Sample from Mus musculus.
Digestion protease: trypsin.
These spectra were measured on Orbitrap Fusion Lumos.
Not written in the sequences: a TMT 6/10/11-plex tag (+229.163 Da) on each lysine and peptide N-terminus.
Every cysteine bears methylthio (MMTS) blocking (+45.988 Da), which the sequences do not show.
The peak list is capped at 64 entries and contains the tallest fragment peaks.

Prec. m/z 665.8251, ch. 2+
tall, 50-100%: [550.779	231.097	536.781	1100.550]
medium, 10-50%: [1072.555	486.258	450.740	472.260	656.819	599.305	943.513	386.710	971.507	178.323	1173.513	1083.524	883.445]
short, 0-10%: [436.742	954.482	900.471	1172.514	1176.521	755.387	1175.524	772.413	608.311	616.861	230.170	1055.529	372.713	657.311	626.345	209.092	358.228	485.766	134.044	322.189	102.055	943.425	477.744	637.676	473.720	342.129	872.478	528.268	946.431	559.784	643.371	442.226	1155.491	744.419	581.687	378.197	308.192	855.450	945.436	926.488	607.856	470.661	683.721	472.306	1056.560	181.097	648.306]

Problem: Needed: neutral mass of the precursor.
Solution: That works out to 1329.636 Da: (m/z − 1.00728) × 2.

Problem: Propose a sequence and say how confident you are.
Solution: QREEQAEPD (confident)

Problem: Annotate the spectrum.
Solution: 550.779 b7++ | 231.097 y2 | 1100.550 b7 | 1072.555 a7 | 486.258 b6++ | 450.740 b5++ | 656.819 p-H2O++ | 599.305 b8++ | 943.513 a6 | 386.710 b4++ | 971.507 b6 | 1083.524 b7-NH3 | 883.445 b5-NH3 | 954.482 b6-NH3 | 900.471 b5 | 755.387 b4-NH3 | 772.413 b4 | 230.170 intact tag | 657.311 p-NH3++ | 626.345 b3-NH3 | 358.228 b1 | 134.044 y1 | 102.055 imm E | 477.744 b6-NH3++ | 342.129 y3-H2O | 872.478 a5 | 643.371 b3 | 442.226 b5-NH3++ | 744.419 a4 | 378.197 b4-NH3++

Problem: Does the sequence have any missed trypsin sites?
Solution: n = 1; after R2.

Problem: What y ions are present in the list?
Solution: y1 and y2.

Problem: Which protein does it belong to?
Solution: Myosin-2 (Myh2, G3UW82), residues 371 to 379 (not unique: other genes encoding it, 7).